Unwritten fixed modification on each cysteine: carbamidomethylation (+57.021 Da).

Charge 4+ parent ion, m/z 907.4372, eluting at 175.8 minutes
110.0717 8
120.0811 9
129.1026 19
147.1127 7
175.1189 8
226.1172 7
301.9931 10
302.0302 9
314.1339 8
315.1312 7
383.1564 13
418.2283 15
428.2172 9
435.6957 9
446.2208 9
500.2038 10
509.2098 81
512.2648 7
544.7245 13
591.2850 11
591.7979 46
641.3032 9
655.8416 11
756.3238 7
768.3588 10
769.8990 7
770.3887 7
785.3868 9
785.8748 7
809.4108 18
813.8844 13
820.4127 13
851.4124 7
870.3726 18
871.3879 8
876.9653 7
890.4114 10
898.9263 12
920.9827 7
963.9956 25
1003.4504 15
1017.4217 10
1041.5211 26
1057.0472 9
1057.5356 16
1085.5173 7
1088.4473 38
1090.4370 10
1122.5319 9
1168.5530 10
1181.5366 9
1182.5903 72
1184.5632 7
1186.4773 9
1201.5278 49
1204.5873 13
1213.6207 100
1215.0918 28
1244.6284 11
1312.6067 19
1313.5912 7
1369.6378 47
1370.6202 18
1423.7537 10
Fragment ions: 175.1189 y1 +R; 1085.5173 y11; 1182.5903 y12 +P; 591.7979 y12(2+); 655.8416 y13(2+) +K; 1423.7537 y14 +L; 769.8990 y15(2+) +D; 820.4127 y16(2+) +T; 876.9653 y17(2+) +L; 963.9956 y19(2+) +SS; 1057.0472 y21(2+) +SV; 1213.6207 y24(2+) +PSE; 809.4108 y24(3+); 512.2648 b4; 641.3032 b5 +E; 756.3238 b6 +D; 870.3726 b7 +N; 435.6957 b7(2+); 1017.4217 b8 +M[Oxidation]; 509.2098 b8(2+); 1088.4473 b9 +A; 544.7245 b9(2+); 1201.5278 b10 +L; 1204.5873 y24-H2O(2+); 500.2038 b8-H2O(2+); 314.1339 int(PSE); 110.0717 immonium H; 120.0811 immonium F
Ranking:
1. HNLFEDNM[Oxidation]ALPSESVSSLTDLKPPTGSNQASPAR, probability 0.99
Calculated monoisotopic mass: 3625.7319 Da | Error: -3.4 ppm | Matched intensity: 58% | Bonds covered: 17 of 33 | Source protein: Protein Niban 1 (NIBAN1, Q9BZQ8) | Residues: 566-599 | Species: Homo sapiens | Measured neutral mass: 3625.720 Da | Stretches of unproven order: H1-F4, P11-E13, S14-V15, P24-A33

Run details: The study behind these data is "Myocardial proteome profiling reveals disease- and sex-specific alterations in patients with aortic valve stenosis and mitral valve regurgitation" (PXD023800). The sample analysed here came from Homo sapiens. Conditions of this sample: run type: pooled QC; method: Q Exactive HF-X, label-free data-dependent acquisition, unfractionated. Proteins were cut into peptides with trypsin. Ions fragmented via HCD.